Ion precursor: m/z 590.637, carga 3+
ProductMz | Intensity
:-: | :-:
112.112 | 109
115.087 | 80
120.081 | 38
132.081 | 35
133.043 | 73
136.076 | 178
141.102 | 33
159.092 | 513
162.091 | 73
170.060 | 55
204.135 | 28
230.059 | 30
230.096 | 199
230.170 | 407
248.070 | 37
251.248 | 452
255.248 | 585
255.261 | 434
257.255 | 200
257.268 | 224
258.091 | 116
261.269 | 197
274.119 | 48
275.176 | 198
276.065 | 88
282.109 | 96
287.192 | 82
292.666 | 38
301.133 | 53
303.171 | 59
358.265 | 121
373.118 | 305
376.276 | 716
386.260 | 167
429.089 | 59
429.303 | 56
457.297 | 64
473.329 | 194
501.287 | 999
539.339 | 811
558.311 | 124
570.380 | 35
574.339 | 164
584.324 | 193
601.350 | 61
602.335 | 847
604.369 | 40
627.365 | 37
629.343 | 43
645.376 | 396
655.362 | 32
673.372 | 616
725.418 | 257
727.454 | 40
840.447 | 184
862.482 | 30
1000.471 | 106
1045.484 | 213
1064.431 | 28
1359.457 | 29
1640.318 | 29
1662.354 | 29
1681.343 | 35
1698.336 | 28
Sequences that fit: {"(tmt)-GVDTAPC(cam)DWYK(tmt)": 0.99}
Monoisotopic mass: 1768.8860 Da | Share of listed intensity explained: 66% | Bonds covered: 10 of 10 | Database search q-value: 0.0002 | Species: Cyprinodon variegatus | Precursor neutral mass: 1768.889 Da | Order taken from the database: none
Peak annotations: 501.287 is b3; 602.335 is b4; 539.339 is y2; 376.276 is y1; 673.372 is b5; 159.092 is Imm-W; 230.170 is cleaved tag; 645.376 is a5; 373.118 is int. PC(cam)D; 725.418 is y3; 1045.484 is b8; 230.096 is int. PC(cam)-CO; 584.324 is b4-H2O; 840.447 is y4; 136.076 is Imm-Y; 386.260 is b2; 574.339 is a4; 358.265 is a2; 258.091 is int. PC(cam); 1000.471 is y5; 276.065 is int. C(cam)D; 287.192 is b1; 133.043 is Imm-C(cam); 248.070 is int. C(cam)D-CO; 655.362 is b5-H2O

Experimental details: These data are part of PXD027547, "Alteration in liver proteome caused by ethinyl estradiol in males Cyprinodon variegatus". In terms of species, the sample is from Cyprinodon variegatus. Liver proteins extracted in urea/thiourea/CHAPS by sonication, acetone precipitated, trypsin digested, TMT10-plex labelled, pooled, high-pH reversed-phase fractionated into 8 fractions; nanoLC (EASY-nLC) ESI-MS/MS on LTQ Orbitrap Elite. The sample: run type: fraction series; material: liver; sex: male; TMT mix: 5 ethinyl estradiol 100 ng/L pools and 5 solvent control (DMSO) pools; time: 7 days exposure. Enzyme used for proteolysis: trypsin. Instrument = LTQ Orbitrap Elite.